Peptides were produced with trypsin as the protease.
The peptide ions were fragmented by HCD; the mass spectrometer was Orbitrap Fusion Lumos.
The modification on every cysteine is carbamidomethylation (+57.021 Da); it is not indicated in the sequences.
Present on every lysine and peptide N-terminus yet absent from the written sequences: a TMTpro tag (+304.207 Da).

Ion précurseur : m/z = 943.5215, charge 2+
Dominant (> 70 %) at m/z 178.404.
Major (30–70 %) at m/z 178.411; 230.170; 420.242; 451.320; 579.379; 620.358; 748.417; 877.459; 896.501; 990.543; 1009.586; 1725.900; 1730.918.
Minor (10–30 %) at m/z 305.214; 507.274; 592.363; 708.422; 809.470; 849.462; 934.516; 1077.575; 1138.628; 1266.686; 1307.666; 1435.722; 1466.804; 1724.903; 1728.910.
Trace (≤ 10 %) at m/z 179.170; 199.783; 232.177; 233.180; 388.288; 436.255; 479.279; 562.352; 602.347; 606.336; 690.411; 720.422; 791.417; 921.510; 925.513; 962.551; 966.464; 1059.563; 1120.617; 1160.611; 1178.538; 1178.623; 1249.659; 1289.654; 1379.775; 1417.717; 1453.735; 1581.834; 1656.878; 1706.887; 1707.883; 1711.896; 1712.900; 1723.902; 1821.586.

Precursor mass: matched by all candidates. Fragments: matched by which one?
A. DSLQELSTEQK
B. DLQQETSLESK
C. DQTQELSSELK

DSLQELSTEQK, choice A. b and y ions that find a matching peak: 20 for A, 4 for B and 4 for C.

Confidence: almost certain, 99%
Peak identities: 451.320 = y(1) | 579.379 = y(2) | 708.422 = y(3) | 809.470 = y(4) | 896.501 = y(5) | 1009.586 = y(6) | 1138.628 = y(7) | 1266.686 = y(8) | 1379.775 = y(9) | 1466.804 = y(10) | 420.242 = b(1) | 507.274 = b(2) | 620.358 = b(3) | 748.417 = b(4) | 877.459 = b(5) | 990.543 = b(6) | 1077.575 = b(7) | 1178.623 = b(8) | 1307.666 = b(9) | 1435.722 = b(10) | 562.352 = y(2)-NH3 | 690.411 = y(3)-H2O | 1120.617 = y(7)-H2O | 1249.659 = y(8)-NH3 | 602.347 = b(3)-H2O | 1059.563 = b(7)-H2O | 1160.611 = b(8)-H2O | 1289.654 = b(9)-H2O | 1417.717 = b(10)-H2O | 479.279 = a(2) | 592.363 = a(3) | 720.422 = a(4) | 849.462 = a(5) | 962.551 = a(6) | 934.516 = parent-H2O^2+ | 305.214 = whole tag